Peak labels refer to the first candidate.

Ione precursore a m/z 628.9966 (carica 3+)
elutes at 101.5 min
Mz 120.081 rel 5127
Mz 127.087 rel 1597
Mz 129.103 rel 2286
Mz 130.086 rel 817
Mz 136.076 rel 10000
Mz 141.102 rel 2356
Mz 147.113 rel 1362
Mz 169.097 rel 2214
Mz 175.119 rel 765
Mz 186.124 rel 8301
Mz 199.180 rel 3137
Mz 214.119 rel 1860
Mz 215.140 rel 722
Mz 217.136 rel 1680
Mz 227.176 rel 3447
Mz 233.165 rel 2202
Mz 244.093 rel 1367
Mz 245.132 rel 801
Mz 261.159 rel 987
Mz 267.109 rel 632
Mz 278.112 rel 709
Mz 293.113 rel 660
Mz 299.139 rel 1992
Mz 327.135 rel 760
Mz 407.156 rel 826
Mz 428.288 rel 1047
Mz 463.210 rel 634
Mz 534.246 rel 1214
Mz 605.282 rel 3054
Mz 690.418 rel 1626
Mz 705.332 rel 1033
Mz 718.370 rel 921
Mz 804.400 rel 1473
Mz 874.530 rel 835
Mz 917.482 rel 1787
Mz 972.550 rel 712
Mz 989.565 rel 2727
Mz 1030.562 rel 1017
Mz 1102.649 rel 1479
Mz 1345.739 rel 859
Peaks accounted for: y1 at 147.113, y6 at 690.418, y8 at 874.530, y9 at 989.565, y10 at 1102.649, y12 at 1345.739, b2 at 214.119, y1-H2O at 129.103, y1-NH3 at 130.086, a2 at 186.124, internal YNE at 407.156, imm. Y at 136.076
First choice: NVYYNEIDALTNSIKK, 0.90
Monoisotopic mass: 1883.9629 Da
Explained intensity: 43%
Cleavages seen: 7 of 15
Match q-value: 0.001
Measured neutral mass: 1883.968 Da
Stretches of unproven order: N1-V2, N5-E6, A9-L10, T11-K15

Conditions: Recorded for this sample: organism: Clostridium kluyveri-dominated enrichment culture; material: cell pellet; medium: mineral medium. Protease used: trypsin. Spectra were recorded on Q Exactive using HCD fragmentation.